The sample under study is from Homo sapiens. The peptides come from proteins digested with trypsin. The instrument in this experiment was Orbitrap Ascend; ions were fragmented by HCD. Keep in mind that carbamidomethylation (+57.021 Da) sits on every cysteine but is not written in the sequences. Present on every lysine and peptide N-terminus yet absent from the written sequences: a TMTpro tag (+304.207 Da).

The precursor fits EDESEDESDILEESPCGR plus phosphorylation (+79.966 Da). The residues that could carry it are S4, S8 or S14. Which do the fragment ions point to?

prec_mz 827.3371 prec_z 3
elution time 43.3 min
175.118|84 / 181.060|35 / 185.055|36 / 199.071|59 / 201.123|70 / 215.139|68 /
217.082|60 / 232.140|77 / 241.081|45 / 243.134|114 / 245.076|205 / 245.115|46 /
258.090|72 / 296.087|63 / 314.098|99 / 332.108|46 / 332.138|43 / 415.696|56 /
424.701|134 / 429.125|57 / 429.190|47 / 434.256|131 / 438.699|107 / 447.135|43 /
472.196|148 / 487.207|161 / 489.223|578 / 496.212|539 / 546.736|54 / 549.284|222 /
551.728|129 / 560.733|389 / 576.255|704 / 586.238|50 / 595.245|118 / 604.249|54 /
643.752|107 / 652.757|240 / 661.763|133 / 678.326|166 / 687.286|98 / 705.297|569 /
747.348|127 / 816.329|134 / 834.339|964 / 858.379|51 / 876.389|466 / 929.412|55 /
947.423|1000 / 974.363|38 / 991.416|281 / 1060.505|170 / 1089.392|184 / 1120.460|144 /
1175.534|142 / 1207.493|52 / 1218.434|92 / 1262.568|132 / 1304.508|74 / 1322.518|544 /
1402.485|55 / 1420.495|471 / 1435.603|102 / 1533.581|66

The residue carrying it is S4: EDES(+79.97)EDESDILEESPCGR. S4 accounts for b6 at 1089.392, b7 at 1218.434 and y11 at 1262.568, which S8 cannot do. Agreement with y5 at 576.255, y7 at 834.339 and y8 at 947.423 is found for S4 but not for S14.

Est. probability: 99%
Peaks accounted for: y1 175.118; int. ES-18 199.071; int. LE-28 215.139; int. ES 217.082; y2 232.140; int. LE 243.134; int. DE 245.076; y4^2 245.115; int. PC 258.090; int. DES-18 314.098; int. DES 332.108; b1 434.256; int. DESD 447.135; y4-17 472.196; y4 489.223; b2 549.284; y5 576.255; b3 678.326; y6-18 687.286; y6 705.297; b4-98 747.348; y7-18 816.329; y7 834.339; b5-98 876.389; y8-18 929.412; y8 947.423; b5 974.363; b6-98 991.416; y9 1060.505; b6 1089.392; b7-98 1120.460; y10 1175.534; b8-98 1207.493; b7 1218.434; y11 1262.568; b9-98 1322.518; b9-18 1402.485; b9 1420.495; b10-98 1435.603; b10 1533.581